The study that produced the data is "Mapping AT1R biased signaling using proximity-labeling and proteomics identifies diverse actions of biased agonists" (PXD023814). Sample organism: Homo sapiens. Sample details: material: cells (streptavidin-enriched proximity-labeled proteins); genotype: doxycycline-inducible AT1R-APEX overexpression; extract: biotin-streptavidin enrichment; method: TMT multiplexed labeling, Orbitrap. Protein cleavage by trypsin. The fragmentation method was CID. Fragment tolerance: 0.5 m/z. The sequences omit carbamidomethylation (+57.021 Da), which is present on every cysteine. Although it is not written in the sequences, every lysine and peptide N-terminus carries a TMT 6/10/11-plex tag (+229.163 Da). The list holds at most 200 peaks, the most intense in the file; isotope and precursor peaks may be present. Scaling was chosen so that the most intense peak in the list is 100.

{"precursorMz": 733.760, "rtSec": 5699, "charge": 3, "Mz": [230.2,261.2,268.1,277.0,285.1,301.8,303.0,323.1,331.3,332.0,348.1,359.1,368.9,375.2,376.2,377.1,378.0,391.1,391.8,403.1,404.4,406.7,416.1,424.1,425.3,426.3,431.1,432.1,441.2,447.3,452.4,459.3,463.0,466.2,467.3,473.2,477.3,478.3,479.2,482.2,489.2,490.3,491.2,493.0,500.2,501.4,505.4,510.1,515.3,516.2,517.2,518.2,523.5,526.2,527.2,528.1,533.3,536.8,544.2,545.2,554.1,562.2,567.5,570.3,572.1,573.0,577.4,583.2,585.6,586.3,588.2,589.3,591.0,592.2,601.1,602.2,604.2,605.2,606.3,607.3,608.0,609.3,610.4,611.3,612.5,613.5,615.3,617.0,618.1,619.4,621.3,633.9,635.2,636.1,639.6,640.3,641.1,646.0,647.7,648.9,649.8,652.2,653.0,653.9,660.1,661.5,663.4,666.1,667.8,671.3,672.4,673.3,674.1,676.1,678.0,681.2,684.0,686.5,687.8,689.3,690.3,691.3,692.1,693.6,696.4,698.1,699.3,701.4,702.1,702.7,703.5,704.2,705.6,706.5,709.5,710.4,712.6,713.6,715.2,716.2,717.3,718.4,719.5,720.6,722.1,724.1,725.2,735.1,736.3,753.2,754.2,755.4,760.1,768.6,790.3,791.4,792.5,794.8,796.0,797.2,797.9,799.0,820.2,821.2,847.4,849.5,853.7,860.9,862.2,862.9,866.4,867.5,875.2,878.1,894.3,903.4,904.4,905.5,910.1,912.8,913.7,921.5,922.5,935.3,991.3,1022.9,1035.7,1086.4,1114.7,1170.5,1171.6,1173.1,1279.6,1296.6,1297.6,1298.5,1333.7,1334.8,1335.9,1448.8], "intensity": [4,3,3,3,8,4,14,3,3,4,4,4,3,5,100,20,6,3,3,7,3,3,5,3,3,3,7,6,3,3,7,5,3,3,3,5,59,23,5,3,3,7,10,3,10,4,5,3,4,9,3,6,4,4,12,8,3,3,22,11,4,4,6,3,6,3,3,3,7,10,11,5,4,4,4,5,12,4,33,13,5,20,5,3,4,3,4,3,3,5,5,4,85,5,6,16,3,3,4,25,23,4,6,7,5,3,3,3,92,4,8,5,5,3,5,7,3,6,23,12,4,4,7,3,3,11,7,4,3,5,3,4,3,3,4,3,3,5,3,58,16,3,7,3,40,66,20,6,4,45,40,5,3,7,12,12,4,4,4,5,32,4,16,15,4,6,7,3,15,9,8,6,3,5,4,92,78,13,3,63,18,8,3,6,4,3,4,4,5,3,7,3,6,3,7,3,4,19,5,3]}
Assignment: FLNWIPLGYIFETK
Confidence: 0.99
PTMs: only the fixed ones
Share of listed intensity explained: 37%
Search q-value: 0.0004
Protein: Exportin-1 (XPO1, O14980)
Protein positions: 232-245
Species: Homo sapiens
Observed mass: 2198.258 Da
Interpreted peaks:
376.2	y1
667.8	b9²⁺
903.4	b5
724.1	b10²⁺
912.8	b13²⁺
477.3	y2
753.2	y4
606.3	y3
797.9	b11²⁺
648.9	y9²⁺
478.3	y2 isotope
544.2	y7²⁺
640.3	y9-NH3²⁺ or y9-H2O²⁺
862.2	b12²⁺
607.3	y3 isotope
790.3	b4
604.2	b3
588.2	y3-H2O
586.3	b3-H2O or b8²⁺
490.3	b2
605.2	b3 isotope
1333.7	b9
1296.6	y9